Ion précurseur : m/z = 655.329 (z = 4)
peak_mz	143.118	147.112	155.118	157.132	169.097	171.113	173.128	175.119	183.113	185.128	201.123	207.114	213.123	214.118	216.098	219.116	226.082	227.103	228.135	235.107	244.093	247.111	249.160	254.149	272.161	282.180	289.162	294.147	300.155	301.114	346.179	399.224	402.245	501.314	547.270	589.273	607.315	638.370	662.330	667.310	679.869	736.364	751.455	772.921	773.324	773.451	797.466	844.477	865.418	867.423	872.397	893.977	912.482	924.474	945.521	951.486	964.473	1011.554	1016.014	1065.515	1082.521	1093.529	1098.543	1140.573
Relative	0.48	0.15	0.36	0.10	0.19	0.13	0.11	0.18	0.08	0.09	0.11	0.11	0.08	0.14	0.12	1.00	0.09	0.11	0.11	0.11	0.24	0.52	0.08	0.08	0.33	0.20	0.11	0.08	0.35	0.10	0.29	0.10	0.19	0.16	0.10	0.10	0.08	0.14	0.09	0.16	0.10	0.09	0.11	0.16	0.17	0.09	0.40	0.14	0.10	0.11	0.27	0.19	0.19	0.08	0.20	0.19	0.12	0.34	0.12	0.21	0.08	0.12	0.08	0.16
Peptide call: M(ox)VVNEGADGGQSVYHIH(cam)LHVLGGR
Estimated confidence: medium
Competing matches: M(ox)VVNEGADGGQSVYH(cam)IHLHVLGGR (very low)
Same sequence; the site is what is uncertain.
Protein: Adenosine 5'-monophosphoramidase HINT1 (Hint1, P62959); Residues: 96-119
Peak assignments, taking the likeliest candidate:
175.119  y1
183.113  b2-CH4SO
219.116  a2
228.135  internal LGG
244.093  internal GAD
247.111  b2
282.180  b3-CH4SO
289.162  y3
301.114  internal NEG
346.179  b3
399.224  y10 3+
402.245  y4
501.314  y5
638.370  y6
679.869  y11 2+
751.455  y7
772.921  y13 2+
893.977  y16 2+
945.521  y8
951.486  y17 2+

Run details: The sample under study is from Rattus norvegicus. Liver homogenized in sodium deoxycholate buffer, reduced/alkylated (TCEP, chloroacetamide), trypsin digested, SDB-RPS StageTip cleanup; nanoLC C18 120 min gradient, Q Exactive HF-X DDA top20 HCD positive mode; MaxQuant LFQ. Recorded for this sample: strain: Sprague-Dawley; material: liver; treatment: none (standard diet alone); dose: 0 mg/kg body weight; medium: standard diet; time: 12 weeks. The enzyme used for digestion was trypsin. Dissociation method: HCD.